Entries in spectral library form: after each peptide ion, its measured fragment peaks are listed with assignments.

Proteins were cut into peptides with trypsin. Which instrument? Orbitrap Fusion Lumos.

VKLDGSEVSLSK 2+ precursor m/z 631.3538
115.086: 107
129.102: 999 <y1-H2O>
143.082: 191
147.113: 119 <y1>
213.087: 108
228.171: 135 <b2>
234.145: 136 <y2>
240.098: 131
242.151: 100
244.130: 65
258.109: 122
261.156: 212
270.182: 112
272.125: 82
341.256: 77 <b3>
371.137: 85
372.188: 168
390.200: 144
434.261: 170 <y4>
451.230: 70
489.268: 233
533.331: 65 <y5>
545.289: 108
602.355: 141
673.389: 67
684.368: 110
730.412: 380
735.353: 110
736.356: 259
806.429: 208 <y8>
861.451: 296
917.473: 80
921.457: 338 <y9>
971.507: 95
972.483: 97
1016.528: 89 <y10-H2O>
1018.525: 80
1034.543: 658 <y10>
1162.620: 313 <y11>
1636.864: 109
Match confidence: secure

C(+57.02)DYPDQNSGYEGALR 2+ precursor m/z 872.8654
157.058: 22
175.119: 97 <y1>
185.055: 124
185.092: 20 <int PD-CO>
213.087: 59 <int PD>
230.059: 104
230.114: 23
244.095: 19 <int DQ>
248.070: 72 <a2>
258.054: 22 <b2-H2O>
259.038: 28
271.176: 21 <y2-NH3>
276.065: 467 <b2>
288.203: 26 <y2>
341.146: 69 <int PDQ>
376.095: 20
393.123: 28
411.134: 56 <a3>
416.262: 189 <y4>
438.162: 18
439.129: 133 <b3>
455.188: 35 <int PDQN>
545.303: 84 <y5>
708.367: 56 <y6>
735.332: 18 <y13^2>
765.389: 189 <y7>
852.421: 285 <y8>
949.437: 79 <y9-NH3>
966.464: 245 <y9>
1060.471: 27
1076.509: 34 <y10-H2O>
1077.499: 183 <y10-NH3>
1094.520: 300 <y10>
1192.518: 51 <y11-NH3>
1209.549: 250 <y11>
1220.532: 25
1288.592: 32 <y12-H2O>
1289.584: 121 <y12-NH3>
1306.604: 999 <y12>
1469.672: 82 <y13>
Match confidence: secure

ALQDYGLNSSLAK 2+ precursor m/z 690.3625
129.102: 125 <y1-H2O>
130.086: 70 <y1-NH3>
136.076: 244 <imm. Y>
147.113: 129 <y1>
157.134: 612 <a2>
185.129: 252 <b2>
218.150: 134 <y2>
226.083: 77
227.067: 102
242.150: 102 <int LQ>
244.093: 317 <int QD>
246.127: 261
331.235: 86 <y3>
336.120: 82 <int DYG>
357.178: 78 <int LQD>
373.219: 91
390.131: 147
407.157: 73 <int QDY>
418.266: 156 <y4>
428.214: 86 <b4>
447.151: 162
505.299: 224 <y5>
554.293: 79
560.240: 70
602.313: 79 <y6-NH3>
619.342: 480 <y6>
626.332: 172
684.406: 443
732.425: 265 <y7>
789.446: 999 <y8>
813.448: 79
952.509: 635 <y9>
976.508: 215
1050.504: 83 <y10-NH3>
1067.533: 885 <y10>
1105.551: 287
1177.583: 485 <y11-H2O>
1178.563: 250 <y11-NH3>
1179.582: 77
1195.593: 145 <y11>
Match confidence: secure

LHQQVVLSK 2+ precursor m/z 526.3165
110.071: 120 <imm. H>
129.102: 200 <y1-H2O>
130.086: 77 <y1-NH3>
147.113: 183 <y1>
166.061: 194
175.119: 91
216.135: 65 <y2-H2O>
223.156: 154 <a2>
234.123: 162
234.146: 252 <y2>
244.166: 209
251.151: 564 <b2>
288.083: 158
339.166: 104
347.230: 155 <y3>
356.193: 76 <int QQV>
379.209: 122 <b3>
400.231: 313
438.237: 92
446.298: 113 <y4>
507.268: 101 <b4>
545.367: 76 <y5>
563.294: 69
567.325: 102
592.321: 110
605.348: 67
606.337: 220 <b5>
622.323: 67
666.393: 111
673.424: 122 <y6>
692.302: 75
705.404: 273 <b6>
783.473: 98 <y7-H2O>
784.463: 260 <y7-NH3>
791.371: 148
801.484: 516 <y7>
822.440: 68
903.506: 123
920.530: 66 <y8-H2O>
938.545: 999 <y8>
Match confidence: secure

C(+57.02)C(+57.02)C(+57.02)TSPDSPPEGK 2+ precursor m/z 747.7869
133.043: 139 <a1>
139.050: 72
161.038: 31
178.065: 356
185.092: 35 <int SP>
204.080: 36
204.135: 118 <y2>
213.033: 41
230.060: 42
282.109: 30 <int SPD-H2O>
293.074: 69 <a2>
299.081: 36
300.119: 62 <int SPD>
304.043: 51
315.167: 45 <y3-H2O>
321.069: 290 <b2>
324.156: 84 <int PPE>
331.108: 45
333.177: 28 <y3>
338.096: 27
373.064: 29
390.091: 141
399.188: 144
412.219: 33 <y4-H2O>
430.230: 260 <y4>
473.128: 46
481.101: 128 <b3>
491.138: 69
509.272: 116 <y5-H2O>
527.283: 999 <y5>
596.304: 46 <y6-H2O>
614.314: 362 <y6>
623.267: 36 <int PDSPPE>
651.170: 31 <b5-H2O>
729.346: 46 <y7>
808.384: 58 <y8-H2O>
826.394: 389 <y8>
913.425: 179 <y9>
1014.470: 128 <y10>
1174.502: 119 <y11>
Match confidence: secure